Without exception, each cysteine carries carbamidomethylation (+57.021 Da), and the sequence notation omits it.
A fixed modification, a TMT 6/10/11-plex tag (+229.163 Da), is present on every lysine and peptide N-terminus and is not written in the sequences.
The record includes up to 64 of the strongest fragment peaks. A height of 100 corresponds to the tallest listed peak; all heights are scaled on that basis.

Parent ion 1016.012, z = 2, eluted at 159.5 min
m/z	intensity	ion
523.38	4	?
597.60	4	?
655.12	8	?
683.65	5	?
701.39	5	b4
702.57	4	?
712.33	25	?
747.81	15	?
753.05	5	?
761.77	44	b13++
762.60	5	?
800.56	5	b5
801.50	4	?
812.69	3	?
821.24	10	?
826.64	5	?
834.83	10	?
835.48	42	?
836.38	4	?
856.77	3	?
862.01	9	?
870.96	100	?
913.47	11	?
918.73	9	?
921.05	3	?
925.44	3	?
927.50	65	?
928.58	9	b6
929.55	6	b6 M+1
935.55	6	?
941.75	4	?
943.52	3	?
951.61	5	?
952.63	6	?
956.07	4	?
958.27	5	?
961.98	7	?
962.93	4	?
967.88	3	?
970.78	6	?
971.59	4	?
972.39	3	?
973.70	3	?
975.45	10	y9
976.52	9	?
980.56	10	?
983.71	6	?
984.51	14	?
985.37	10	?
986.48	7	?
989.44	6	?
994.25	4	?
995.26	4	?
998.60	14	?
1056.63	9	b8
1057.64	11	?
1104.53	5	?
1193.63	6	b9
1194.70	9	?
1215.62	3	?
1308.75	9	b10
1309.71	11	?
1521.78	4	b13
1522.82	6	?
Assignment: ITQEVQGAHDGGVFALC, high
Calculated monoisotopic mass: 2030.0094 Da; Matched intensity: 16%; From protein: Echinoderm microtubule-associated protein-like 2 (Eml2, Q7TNG5); Location: 285-301; Termini: one end was not made by the enzyme; Stretches of unproven order: I1-E4, G7-A8, G11-V13, F14-C17

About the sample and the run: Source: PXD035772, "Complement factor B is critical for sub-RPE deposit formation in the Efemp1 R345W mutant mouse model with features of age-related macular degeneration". In terms of species, the sample is from Mus musculus. The protease used was trypsin. Data were collected with CID fragmentation on Orbitrap Fusion Lumos. The fragment scans are low resolution (about ±0.5 m/z).